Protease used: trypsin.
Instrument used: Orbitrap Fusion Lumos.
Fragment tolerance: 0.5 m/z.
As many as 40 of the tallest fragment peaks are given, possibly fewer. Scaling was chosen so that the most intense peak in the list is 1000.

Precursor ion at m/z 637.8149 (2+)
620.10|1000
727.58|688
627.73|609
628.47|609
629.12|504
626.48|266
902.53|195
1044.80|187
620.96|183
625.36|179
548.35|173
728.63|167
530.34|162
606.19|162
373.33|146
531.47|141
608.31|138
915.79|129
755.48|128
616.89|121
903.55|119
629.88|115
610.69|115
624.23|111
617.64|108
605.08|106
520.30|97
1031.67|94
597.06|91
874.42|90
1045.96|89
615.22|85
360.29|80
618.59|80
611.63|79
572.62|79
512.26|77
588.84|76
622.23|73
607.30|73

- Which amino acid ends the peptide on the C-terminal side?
  Arginine, R.

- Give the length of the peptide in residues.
  It has 12 residues.

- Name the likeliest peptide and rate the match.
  {"TEESTPVSATPR": "very strong"}

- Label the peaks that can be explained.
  {"b3": 360.29, "y3": 373.33, "a5": 520.30, "b5-H2O": 530.34, "b5": 548.35, "parent-H2O^2+": 628.47, "y7": 727.58, "y7 isotope": 728.63, "b9": 902.53, "b9 isotope": 903.55, "y10": 1044.80, "y10 isotope": 1045.96}

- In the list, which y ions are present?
  y3, y7 and y10.

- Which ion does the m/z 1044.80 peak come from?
  At m/z 1044.80: y10, corresponding to the last 10 residues (ESTPVSATPR), charge 1+.

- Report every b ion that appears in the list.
  b3, b5 and b9.